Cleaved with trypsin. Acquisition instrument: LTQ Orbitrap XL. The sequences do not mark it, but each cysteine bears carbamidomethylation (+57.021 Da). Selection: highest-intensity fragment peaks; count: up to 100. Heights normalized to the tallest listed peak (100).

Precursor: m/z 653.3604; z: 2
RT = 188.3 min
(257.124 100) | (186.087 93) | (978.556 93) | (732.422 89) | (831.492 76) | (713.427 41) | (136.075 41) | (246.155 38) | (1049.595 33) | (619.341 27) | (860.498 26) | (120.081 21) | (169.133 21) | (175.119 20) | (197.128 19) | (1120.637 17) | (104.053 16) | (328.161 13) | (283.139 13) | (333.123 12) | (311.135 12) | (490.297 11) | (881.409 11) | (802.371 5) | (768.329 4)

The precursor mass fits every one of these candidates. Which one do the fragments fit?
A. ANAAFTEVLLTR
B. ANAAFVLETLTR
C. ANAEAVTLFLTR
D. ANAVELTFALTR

The answer is B. Ion types: b and y; matched: 8 for A, 11 for B, 5 for C and 5 for D.

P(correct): 99%
Fragment ions: b3 = 257.124; b2 = 186.087; y8 = 978.556; y6 = 732.422; y7 = 831.492; y9 = 1049.595; y5 = 619.341; immonium F = 120.081; y1 = 175.119; y10 = 1120.637; b4 = 328.161; b4-NH3 = 311.135; y4 = 490.297